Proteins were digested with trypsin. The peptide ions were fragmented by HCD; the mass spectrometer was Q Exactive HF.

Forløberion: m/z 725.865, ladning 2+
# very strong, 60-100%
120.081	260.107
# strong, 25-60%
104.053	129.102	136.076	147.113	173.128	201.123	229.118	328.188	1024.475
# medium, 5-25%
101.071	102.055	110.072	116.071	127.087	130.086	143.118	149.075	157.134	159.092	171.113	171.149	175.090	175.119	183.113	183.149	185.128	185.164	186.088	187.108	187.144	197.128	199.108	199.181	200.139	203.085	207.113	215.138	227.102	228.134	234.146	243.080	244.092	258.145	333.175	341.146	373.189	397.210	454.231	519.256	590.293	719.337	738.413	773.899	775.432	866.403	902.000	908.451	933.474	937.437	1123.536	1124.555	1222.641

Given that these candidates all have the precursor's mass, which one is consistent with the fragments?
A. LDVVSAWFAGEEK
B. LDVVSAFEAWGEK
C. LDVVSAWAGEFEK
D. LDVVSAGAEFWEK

The answer is B, LDVVSAFEAWGEK. Count of matched b and y ions: 7 for A, 11 for B, 7 for C and 7 for D.

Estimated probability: 99%
Fragment matches: 102.055 imm(E); 120.081 imm(F); 129.102 y1-H2O; 130.086 y1-NH3; 147.113 y1; 159.092 imm(W); 201.123 a2; 229.118 b2; 258.145 y2-H2O; 328.188 b3; 333.175 y3; 519.256 y4; 590.293 y5; 719.337 y6; 866.403 y7; 937.437 y8; 1024.475 y9; 1123.536 y10